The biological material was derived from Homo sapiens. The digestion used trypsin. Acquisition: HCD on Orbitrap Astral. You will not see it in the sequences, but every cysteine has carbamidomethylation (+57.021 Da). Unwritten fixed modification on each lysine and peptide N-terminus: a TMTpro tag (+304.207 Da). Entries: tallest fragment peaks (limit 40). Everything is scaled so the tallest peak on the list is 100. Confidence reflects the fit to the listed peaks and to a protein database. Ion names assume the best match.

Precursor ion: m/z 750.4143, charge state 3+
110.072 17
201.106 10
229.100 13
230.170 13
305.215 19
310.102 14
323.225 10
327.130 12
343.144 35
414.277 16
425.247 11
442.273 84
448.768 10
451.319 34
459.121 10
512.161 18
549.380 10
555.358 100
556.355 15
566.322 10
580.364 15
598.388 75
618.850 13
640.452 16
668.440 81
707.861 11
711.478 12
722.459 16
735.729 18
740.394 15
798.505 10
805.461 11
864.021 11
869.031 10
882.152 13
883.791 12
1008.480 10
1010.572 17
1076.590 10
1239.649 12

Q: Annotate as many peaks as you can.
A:
* 451.319 = y1
* 598.388 = y2
* 711.478 = y3
* 798.505 = y4
* 1239.649 = y8
* 442.273 = b1
* 555.358 = b2
* 668.440 = b3
* 448.768 = b5++
* 1010.572 = b6
* 414.277 = a1
* 640.452 = a3
* 201.106 = internal-PM-CO
* 229.100 = internal-PM
* 327.130 = internal-PND
* 343.144 = internal-PMN
* 110.072 = imm(H)
* 305.215 = tag ion

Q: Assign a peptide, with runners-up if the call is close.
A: HLIPMNPNDDSLFK (very strong, 99%)

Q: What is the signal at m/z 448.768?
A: That's b5++ at m/z 448.768, in other words the first 5 residues (HLIPM), charge 2+.

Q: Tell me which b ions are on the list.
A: b1, b2, b3, b5 and b6.

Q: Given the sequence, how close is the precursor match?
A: Computed m/z 750.4130, giving +1.8 ppm error.